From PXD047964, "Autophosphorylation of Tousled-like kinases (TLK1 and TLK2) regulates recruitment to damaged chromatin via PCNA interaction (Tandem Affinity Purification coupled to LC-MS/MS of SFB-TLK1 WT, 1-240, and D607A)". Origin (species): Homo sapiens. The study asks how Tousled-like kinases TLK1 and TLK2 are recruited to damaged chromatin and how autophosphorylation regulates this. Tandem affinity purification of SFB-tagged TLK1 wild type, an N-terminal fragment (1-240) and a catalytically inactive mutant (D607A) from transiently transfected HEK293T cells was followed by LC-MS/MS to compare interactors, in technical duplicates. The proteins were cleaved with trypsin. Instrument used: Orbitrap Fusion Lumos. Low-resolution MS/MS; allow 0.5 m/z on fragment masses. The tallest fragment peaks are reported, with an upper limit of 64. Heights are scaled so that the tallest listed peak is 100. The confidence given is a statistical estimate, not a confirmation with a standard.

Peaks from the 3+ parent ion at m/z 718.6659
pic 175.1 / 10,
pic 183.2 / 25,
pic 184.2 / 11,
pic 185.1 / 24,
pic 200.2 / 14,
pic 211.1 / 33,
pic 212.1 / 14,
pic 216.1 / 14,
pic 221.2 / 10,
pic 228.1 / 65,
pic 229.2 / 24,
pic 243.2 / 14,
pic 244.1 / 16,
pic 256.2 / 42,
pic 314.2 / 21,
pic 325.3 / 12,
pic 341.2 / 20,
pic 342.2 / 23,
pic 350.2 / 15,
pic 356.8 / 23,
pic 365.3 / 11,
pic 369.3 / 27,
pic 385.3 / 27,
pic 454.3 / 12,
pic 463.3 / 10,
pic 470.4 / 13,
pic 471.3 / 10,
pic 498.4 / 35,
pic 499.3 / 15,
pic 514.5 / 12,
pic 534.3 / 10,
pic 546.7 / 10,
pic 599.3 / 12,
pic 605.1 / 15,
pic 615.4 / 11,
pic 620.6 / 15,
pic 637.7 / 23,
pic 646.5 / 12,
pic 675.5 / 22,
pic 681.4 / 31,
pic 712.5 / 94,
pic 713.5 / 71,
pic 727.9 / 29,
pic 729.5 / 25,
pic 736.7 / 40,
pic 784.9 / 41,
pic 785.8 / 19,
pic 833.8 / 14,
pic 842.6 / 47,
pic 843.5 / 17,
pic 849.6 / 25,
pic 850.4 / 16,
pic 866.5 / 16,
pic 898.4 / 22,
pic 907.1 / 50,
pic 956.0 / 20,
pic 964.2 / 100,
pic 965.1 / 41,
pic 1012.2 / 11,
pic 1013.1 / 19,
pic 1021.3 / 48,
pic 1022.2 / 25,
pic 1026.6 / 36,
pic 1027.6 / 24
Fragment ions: none
Candidates: none found